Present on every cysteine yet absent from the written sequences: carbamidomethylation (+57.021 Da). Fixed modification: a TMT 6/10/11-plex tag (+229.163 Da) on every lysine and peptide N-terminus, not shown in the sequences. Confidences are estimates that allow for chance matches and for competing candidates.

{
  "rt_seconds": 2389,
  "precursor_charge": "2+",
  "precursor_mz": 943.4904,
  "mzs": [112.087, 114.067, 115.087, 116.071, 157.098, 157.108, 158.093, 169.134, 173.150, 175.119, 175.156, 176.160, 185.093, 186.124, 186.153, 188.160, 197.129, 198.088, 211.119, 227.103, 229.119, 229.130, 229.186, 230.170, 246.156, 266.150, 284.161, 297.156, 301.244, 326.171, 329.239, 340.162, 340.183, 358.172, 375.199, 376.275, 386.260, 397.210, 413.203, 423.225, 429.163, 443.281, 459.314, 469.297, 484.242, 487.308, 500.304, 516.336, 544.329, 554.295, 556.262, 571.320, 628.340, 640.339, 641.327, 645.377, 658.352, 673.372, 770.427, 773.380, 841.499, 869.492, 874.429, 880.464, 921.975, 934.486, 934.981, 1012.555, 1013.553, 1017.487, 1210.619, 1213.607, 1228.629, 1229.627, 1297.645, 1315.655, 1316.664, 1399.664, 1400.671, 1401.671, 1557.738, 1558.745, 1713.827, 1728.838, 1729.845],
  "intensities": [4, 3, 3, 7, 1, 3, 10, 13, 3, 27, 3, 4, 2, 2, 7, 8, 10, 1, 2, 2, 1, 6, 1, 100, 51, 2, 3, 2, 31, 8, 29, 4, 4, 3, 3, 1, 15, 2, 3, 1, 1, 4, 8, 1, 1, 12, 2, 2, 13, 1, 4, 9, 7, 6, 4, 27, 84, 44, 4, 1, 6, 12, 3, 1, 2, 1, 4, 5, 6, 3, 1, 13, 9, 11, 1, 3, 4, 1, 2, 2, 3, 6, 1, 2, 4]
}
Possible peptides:
#1 VGTGEPVE[Methyl]TDSPVEAR: 0.90
PTMs: methylation on E8; Formula: C77[13C]4H133N20[15N]O30; Precursor error: +1.6 ppm; Intensity explained: 88%; Cleavages seen: 14 of 15; Taxon: Mus musculus; Stretches of unproven order: P12-V13
Peak identities: 175.119: y1 | 246.156: y2 | 375.199: y3 | 571.320: y5 | 658.352: y6 | 773.380: y7 | 874.429: y8 | 1017.487: y9 | 1213.607: y11 | 1399.664: y13 | 1557.738: y15 | 329.239: b1 | 386.260: b2 | 487.308: b3 | 544.329: b4 | 673.372: b5 | 770.427: b6 | 869.492: b7 | 1012.555: b8 | 1228.629: b10 | 1315.655: b11 | 157.108: y1-H2O | 158.093: y1-NH3 | 229.130: y2-NH3 | 358.172: y3-NH3 | 554.295: y5-NH3 | 640.339: y6-H2O | 641.327: y6-NH3 | 469.297: b3-H2O | 1210.619: b10-H2O | 1297.645: b11-H2O | 301.244: a1 | 459.314: a3 | 516.336: a4 | 645.377: a5 | 841.499: a7 | 934.486: prec-H2O²⁺ | 934.981: prec-NH3²⁺ | 157.098: int SP-CO | 169.134: int PV-CO | 185.093: int SP | 197.129: int PV | 227.103: int EP | 229.119: int VE | 266.150: int SPV-H2O | 284.161: int SPV | 326.171: int EPV | 397.210: int PVEA | 413.203: int SPVE | 556.262: int PVE[Methyl]TD | 112.087: imm(R-NH3) | 230.170: tag ion | 1013.553: b8 isotope | 1229.627: b10 isotope | 1316.664: b11 isotope | 1400.671: y13 isotope | 1401.671: y13 2nd isotope

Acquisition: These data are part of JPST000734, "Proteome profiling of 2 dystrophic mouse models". The biological material was derived from Mus musculus. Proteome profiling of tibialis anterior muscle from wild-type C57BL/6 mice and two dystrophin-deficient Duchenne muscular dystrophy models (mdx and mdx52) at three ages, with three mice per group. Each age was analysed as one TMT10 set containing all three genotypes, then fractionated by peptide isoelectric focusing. Recorded for this sample: strain: C57BL/6 background; material: tibialis anterior muscle; health: mixed: healthy and Duchenne muscular dystrophy models; time: 16 weeks of age; multiplexed genotypes: wild type, mdx, mdx52 (3 mice each); fraction: IEF fraction 23. For digestion, trypsin was used. The instrument was Q Exactive, and the fragmentation method was HCD.